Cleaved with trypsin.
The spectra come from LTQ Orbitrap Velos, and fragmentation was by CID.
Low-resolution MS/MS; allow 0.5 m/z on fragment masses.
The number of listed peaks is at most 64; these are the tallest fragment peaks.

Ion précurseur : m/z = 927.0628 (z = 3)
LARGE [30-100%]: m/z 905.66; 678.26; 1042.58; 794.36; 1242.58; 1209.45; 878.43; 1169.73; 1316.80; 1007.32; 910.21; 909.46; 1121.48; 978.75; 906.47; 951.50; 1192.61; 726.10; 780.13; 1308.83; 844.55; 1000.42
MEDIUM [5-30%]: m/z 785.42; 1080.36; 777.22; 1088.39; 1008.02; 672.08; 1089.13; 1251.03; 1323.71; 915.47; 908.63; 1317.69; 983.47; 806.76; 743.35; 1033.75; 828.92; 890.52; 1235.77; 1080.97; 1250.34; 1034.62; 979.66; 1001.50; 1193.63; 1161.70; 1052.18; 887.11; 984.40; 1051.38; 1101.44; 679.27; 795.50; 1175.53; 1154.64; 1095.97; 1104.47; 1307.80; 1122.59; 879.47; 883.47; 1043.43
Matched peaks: 678.26: y6+ | 777.22: y7+ +V | 878.43: y8+ +T | 1007.32: y9+ +E | 1121.48: y10+ +N | 1192.61: y11+ +A | 890.52: y17++ | 743.35: b7+ | 1000.42: b9+ +QE | 1101.44: b10+ +T | 794.36: b15++ | 887.11: b17++ +AN | 951.50: b18++ +E | 1051.38: b20++ +TV | 1316.80: b25++ | 1104.47: y10-NH3+ | 785.42: b15-H2O++ | 1042.58: b20-H2O++ | 679.27: y6+ isotope | 879.47: y8+ isotope | 1001.50: b9+ isotope | 1122.59: y10+ isotope | 1193.63: y11+ isotope
Assignment: QGQDDAQQETADDNAANETVSEDSLK
Posterior probability: 90%
Modified residues: none | Elemental formula: C108H171N33O53 | Theoretical neutral mass: 2778.1700 Da | Explained intensity: 41% | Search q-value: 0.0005 | Observed mass: 2778.167 Da